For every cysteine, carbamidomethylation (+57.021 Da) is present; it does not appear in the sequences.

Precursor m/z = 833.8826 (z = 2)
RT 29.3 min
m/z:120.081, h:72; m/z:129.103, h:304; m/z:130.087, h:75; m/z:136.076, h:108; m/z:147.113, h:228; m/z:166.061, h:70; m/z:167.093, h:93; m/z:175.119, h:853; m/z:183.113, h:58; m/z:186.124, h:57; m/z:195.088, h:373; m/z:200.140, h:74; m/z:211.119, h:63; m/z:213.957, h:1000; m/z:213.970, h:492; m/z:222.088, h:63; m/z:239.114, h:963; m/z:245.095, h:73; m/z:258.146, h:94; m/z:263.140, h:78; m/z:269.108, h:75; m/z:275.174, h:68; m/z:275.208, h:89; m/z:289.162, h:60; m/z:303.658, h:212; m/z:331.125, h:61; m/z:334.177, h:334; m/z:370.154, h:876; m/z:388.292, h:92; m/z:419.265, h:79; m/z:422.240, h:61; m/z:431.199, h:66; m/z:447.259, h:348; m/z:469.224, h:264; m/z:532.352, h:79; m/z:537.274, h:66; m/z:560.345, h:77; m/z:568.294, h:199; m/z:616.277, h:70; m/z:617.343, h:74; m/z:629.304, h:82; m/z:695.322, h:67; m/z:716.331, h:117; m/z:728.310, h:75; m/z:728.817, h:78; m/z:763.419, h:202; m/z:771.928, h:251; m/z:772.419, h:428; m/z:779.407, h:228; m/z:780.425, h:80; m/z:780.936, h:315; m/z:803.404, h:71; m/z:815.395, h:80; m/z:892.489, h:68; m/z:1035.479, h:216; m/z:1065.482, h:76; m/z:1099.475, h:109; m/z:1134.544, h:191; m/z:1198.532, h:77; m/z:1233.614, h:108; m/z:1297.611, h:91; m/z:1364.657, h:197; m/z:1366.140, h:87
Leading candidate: THMVVANTM[+15.9949]EDFQK (high, 99%)
PTMs: oxidation on M9 | Molecular formula: C70H111N19O24S2 | Explained intensity: 36% | Residues whose order the peaks leave open: T1-H2, A6-D11
Assignments: imm(F) = 120.08 | y1-H2O+ = 129.10 | y1-NH3+ = 130.09 | y1+ = 147.11 | a2+ = 211.12 | b2+ = 239.11 | y2-NH3+ = 258.15 | y2+ = 275.17 | b3+ = 370.15 | y3+ = 422.24 | b4+ = 469.22 | b5+ = 568.29 | y9-CH4SO+ = 1035.48 | y9+ = 1099.48 | y10-CH4SO+ = 1134.54 | y10+ = 1198.53 | y11-CH4SO+ = 1233.61 | y11+ = 1297.61 | y12-CH4SO+ = 1364.66

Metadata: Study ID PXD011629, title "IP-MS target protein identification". Sample conditions: material: SDS-PAGE gel band of immunoprecipitate; treatment: immunoprecipitation with monoclonal antibody; extract: antibody pull-down, in-gel digest. The proteins underwent trypsin digestion. These are HCD spectra.